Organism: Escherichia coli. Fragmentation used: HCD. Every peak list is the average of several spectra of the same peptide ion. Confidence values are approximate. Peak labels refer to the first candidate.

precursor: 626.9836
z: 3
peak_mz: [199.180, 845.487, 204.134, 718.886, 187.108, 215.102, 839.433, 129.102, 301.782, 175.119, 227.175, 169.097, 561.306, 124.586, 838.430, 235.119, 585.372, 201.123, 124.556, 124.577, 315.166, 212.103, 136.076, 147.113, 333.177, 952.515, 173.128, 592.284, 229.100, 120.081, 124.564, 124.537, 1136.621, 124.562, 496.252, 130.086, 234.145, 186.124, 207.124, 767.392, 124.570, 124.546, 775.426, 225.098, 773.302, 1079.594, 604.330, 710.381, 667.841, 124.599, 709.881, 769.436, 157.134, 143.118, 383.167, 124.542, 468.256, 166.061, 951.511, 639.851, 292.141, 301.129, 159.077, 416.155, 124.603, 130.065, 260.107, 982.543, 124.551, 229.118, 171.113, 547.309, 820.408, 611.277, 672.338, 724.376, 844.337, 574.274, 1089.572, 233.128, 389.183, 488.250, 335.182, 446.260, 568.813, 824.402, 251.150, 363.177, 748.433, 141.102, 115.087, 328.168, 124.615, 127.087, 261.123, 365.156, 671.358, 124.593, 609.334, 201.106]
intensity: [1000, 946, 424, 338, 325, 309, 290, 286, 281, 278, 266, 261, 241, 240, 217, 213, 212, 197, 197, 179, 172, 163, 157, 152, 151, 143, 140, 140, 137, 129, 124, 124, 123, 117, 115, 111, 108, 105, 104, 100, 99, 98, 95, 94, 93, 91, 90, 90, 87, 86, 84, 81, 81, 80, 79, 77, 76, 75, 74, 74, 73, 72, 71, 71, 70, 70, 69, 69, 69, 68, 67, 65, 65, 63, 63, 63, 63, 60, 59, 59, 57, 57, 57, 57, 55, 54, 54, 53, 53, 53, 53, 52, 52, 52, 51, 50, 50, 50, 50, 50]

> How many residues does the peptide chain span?
The peptide is 17 residues long.

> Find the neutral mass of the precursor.
With 1.00728 as the proton mass, (m/z − 1.00728) × 3 = 1877.929 Da.

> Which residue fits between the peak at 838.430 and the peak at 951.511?
Measured gap 113.081 versus residue mass 113.084: a match to leucine or isoleucine (L/I).

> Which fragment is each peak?
147.113 is y1 | 204.134 is y2 | 333.177 is y3 | 446.260 is y4 | 547.309 is y5 | 767.392 is y7 | 838.430 is y8 | 951.511 is y9 | 129.102 is y1-H2O | 130.086 is y1-NH3 | 186.124 is y2-H2O | 187.108 is y2-NH3 | 315.166 is y3-H2O | 136.076 is Y immonium

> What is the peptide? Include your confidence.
{"KVDIGT[Phospho]PHIAGYTLEGK": "99%"}

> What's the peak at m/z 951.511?
The annotation at m/z 951.511 is y9, which stands for the last 9 residues (IAGYTLEGK), charge 1+.

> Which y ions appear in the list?
y1, y2, y3, y4, y5, y7, y8 and y9.